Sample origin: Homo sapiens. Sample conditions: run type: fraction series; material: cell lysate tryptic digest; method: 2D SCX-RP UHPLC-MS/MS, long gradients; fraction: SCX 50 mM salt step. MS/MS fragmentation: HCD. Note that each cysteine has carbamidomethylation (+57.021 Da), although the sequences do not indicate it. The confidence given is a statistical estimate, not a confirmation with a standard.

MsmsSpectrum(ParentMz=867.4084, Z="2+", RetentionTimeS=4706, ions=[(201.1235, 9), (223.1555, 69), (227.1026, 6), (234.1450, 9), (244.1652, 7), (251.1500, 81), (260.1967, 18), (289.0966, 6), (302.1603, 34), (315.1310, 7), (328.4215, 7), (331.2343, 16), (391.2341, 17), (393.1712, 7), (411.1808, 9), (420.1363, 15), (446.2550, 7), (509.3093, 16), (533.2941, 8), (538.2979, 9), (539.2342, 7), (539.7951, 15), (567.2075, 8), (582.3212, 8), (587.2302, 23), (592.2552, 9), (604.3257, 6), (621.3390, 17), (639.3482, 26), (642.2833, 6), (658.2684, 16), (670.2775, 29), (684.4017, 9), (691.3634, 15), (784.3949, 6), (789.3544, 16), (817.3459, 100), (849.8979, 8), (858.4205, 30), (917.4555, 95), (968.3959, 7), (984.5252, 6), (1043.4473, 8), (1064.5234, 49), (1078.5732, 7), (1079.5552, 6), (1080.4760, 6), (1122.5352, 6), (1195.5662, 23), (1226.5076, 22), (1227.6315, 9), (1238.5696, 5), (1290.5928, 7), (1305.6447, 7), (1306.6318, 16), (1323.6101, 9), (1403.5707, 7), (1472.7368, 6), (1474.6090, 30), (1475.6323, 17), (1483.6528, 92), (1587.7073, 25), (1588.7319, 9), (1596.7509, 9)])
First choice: HLCQMFPESASDAIK, 99%
Modified residues: only the fixed ones
Monoisotopic mass: 1732.7913 Da
Mass error: +6.3 ppm
Matched intensity: 68%
Bonds covered: 13 of 14
Protein's organism: Homo sapiens
Precursor neutral mass: 1732.802 Da
Residues whose order the peaks leave open: P7-E8
Peak assignments: a(2) at 223.1555, PE internal at 227.1026, b(2) at 251.1500, y(2) at 260.1967, CQ internal at 289.0966, y(3) at 331.2343, b(3)-H2O at 393.1712, b(3) at 411.1808, CQM internal at 420.1363, y(4) at 446.2550, y(5) at 533.2941, b(4) at 539.2342, CQMF internal at 567.2075, PESASD internal at 587.2302, b(10)-H2O²⁺ at 592.2552, y(6) at 604.3257, a(5) at 642.2833, b(5) at 670.2775, y(7) at 691.3634, a(6) at 789.3544, b(6) at 817.3459, y(9) at 917.4555, b(8) at 1043.4473, y(10) at 1064.5234, y(11) at 1195.5662, y(12) at 1323.6101, b(12) at 1403.5707, b(13) at 1474.6090, y(13) at 1483.6528, b(14) at 1587.7073, y(14) at 1596.7509